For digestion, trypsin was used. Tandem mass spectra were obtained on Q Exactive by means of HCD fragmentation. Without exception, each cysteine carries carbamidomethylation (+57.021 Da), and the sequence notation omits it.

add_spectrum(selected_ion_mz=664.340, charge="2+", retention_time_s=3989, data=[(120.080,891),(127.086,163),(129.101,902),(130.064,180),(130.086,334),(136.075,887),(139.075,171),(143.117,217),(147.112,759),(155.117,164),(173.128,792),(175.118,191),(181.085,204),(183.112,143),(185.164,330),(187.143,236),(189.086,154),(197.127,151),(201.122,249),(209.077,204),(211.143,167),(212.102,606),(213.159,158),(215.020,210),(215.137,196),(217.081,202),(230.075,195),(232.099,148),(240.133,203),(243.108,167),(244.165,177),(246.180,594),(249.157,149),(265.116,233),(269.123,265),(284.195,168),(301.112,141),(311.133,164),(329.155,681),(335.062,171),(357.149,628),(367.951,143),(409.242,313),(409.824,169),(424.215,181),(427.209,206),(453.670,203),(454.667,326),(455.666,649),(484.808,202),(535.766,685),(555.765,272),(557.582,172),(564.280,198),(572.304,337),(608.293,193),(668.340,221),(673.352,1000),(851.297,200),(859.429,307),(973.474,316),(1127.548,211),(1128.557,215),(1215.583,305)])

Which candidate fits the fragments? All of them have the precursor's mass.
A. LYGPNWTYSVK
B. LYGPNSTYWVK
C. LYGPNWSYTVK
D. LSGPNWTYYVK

D (LSGPNWTYYVK).

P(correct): 99%
Assignments:
147.112  y1
246.180  y2
409.242  y3
572.304  y4
673.352  y5
859.429  y6
973.474  y7
535.766  y8++
1127.548  y9
564.280  y9++
201.122  b2
129.101  y1-H2O
130.086  y1-NH3
555.765  y9-NH3++
183.112  b2-H2O
240.133  b3-H2O
173.128  a2
269.123  int GPN
136.075  Imm-Y
1128.557  y9 isotope